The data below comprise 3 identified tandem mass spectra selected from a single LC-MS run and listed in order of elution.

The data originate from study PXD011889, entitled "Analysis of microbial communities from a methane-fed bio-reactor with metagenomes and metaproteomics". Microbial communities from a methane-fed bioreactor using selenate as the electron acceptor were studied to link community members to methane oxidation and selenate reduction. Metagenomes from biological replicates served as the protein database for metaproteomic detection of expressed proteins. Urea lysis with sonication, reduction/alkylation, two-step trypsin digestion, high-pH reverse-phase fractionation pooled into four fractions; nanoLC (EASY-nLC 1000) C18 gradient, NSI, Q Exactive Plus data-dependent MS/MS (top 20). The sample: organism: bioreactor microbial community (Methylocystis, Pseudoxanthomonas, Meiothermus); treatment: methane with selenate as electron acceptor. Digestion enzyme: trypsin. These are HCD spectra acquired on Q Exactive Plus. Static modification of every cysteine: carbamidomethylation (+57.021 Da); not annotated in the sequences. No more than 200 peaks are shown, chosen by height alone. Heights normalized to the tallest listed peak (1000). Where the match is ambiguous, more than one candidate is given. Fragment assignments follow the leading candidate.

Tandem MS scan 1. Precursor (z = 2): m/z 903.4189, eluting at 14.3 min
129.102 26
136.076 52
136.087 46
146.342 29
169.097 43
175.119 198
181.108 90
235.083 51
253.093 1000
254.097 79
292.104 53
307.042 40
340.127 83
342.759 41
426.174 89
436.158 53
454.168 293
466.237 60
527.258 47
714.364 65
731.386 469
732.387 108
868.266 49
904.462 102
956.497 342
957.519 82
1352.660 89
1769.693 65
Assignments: 136.076 = imm(Y) | 169.097 = int PA | 175.119 = y1 | 235.083 = b2-H2O | 253.093 = b2 | 254.097 = b2 M+1 | 340.127 = b3 | 426.174 = a4 | 436.158 = b4-H2O | 454.168 = b4 | 466.237 = y3 | 527.258 = y9-NH3++ | 714.364 = y6-NH3 | 731.386 = y6 | 732.387 = y6 M+1 | 956.497 = y8 | 1352.660 = y12
Possible peptides:
1. HDSNPANNPQPPAQYR (prob. 0.90)
Modified residues: none; Formula: C76H112N26O26

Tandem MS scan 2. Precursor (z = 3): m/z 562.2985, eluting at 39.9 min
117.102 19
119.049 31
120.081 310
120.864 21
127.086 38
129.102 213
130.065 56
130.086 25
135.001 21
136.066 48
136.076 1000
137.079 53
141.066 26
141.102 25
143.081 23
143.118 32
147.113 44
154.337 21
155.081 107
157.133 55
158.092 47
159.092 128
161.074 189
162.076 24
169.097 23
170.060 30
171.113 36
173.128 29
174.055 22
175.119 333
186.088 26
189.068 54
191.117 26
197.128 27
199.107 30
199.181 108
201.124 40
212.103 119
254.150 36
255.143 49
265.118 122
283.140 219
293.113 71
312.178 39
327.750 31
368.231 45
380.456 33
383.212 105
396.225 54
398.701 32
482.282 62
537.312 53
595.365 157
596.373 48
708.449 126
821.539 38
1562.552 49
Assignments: 127.086 = int PG-CO | 136.076 = imm(Y) | 137.079 = imm(Y) M+1 | 143.118 = int VA-CO | 155.081 = int PG | 158.092 = y1-NH3 | 161.074 = a2 | 162.076 = a2 M+1 | 171.113 = int VA | 175.119 = y1 | 186.088 = int GGA | 189.068 = b2 | 199.107 = int TP | 212.103 = int PGG | 265.118 = int YE-CO | 283.140 = int PGGA | 293.113 = int YE | 312.178 = y2 | 383.212 = y3 | 396.225 = int PGGAI | 482.282 = y4 | 595.365 = y5 | 596.373 = y5 M+1 | 708.449 = y6 | 821.539 = y7
Possible peptides:
1. GMYETPGGAILLVAHR (prob. 0.99)
Modified residues: none; Formula: C75H121N21O21S

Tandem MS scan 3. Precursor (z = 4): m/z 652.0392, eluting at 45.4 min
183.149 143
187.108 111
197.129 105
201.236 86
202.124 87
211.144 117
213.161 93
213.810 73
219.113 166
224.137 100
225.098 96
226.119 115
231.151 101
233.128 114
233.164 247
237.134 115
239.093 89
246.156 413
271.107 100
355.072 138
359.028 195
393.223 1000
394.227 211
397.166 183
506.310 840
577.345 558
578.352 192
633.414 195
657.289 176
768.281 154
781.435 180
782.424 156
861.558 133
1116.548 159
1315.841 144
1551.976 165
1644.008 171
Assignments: 219.113 = int FA | 225.098 = int HS | 246.156 = y2 | 393.223 = y3 | 394.227 = y3 M+1 | 397.166 = b3 | 506.310 = y4 | 577.345 = y5 | 578.352 = y5 M+1 | 768.281 = b6-NH3 | 781.435 = y7 | 1116.548 = y10
Possible peptides:
1. QMHSWDYSGPYHGYDGFAIFAR (prob. 0.90)
Modified residues: none; Formula: C121H157N31O33S